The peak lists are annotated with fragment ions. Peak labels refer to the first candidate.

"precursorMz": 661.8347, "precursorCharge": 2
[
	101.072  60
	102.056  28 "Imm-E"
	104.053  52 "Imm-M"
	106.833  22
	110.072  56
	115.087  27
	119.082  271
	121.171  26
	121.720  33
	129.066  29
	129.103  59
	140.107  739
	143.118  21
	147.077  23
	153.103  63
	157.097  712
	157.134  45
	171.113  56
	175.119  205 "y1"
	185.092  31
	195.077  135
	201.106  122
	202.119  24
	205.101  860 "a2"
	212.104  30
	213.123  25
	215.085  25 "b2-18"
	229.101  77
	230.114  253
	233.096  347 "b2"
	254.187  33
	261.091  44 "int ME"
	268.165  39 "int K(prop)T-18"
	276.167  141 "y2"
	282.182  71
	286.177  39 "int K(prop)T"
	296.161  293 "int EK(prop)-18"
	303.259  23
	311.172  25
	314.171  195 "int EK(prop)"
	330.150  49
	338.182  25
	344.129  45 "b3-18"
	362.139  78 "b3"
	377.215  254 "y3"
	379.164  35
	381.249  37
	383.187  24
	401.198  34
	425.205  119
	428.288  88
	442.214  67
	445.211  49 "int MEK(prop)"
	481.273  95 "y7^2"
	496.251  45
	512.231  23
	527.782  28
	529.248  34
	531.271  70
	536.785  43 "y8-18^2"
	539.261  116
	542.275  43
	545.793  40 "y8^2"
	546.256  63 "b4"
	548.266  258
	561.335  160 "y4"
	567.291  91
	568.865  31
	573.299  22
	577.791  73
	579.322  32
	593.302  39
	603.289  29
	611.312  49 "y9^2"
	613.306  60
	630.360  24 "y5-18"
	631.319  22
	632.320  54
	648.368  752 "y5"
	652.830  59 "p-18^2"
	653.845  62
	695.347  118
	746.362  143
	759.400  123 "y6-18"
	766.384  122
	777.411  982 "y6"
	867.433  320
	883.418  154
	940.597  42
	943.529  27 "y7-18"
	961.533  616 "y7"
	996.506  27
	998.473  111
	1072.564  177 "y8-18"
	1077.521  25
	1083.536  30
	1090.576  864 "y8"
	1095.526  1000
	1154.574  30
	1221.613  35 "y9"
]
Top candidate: TMEK(prop)ESK(prop)TTR, high, 90%
Chemical formula: C54H95N15O21S | Monoisotopic mass: 1321.6548 Da | Mass error: +0.1 ppm | Cleavages seen: 9 of 9 | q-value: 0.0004 | Taxon: Homo sapiens | Stretches of unproven order: none

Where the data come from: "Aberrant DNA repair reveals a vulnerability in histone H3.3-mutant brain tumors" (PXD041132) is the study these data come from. Organism(s): Homo sapiens. Sample conditions: strain: U2OS; material: cells (histone gel bands from total extract). The proteins had been digested by trypsin. Setup: Q Exactive HF, HCD.